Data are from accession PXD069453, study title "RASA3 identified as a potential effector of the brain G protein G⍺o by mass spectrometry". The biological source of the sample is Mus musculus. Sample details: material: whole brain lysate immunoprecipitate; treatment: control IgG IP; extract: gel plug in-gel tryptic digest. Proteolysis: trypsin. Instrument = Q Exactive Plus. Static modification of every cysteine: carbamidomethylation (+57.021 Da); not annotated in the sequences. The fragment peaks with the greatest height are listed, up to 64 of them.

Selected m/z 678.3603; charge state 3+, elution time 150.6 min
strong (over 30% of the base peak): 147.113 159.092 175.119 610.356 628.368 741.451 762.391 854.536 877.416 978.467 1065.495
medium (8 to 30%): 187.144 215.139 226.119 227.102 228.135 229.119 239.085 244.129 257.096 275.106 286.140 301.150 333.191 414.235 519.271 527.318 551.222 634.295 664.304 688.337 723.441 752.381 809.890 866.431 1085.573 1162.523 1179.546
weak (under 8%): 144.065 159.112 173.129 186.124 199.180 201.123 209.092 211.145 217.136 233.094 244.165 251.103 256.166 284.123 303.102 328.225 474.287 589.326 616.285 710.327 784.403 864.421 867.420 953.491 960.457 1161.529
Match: KGDILTLLNSTN[+0.9840]KDWWK
How sure: fairly confident
Modified residues: deamidation on N12
Precursor mass error: -1.9 ppm
Bonds covered: 15 of 16
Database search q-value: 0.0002
Residues the ladder does not order: K1-G2
Fragment annotation: b_7 (741.451), y_6 (877.416), y_1 (147.113), b_6 (628.368), y_5 (762.391), b_8 (854.536), y_8 (1065.495), b_6-H2O (610.356), y_7 (978.467), immonium W (159.092), y_3 (519.271), y_9 (1179.546), b_5 (527.318), y_4 (634.295), y_2 (333.191), b_7-H2O (723.441), b_3 (301.150), b_4 (414.235), internal-LT (215.139), internal-N[+0.9840]K (244.129), internal-LT-CO (187.144), y_9-NH3 (1162.523), internal-LN (228.135), internal-GDI (286.140), internal-DI (229.119), b_3-NH3 (284.123), internal-DI-CO (201.123), y_9-H2O (1161.529), b_2 (186.124), y_4-H2O (616.285), internal-ILT (328.225), y_7-H2O (960.457)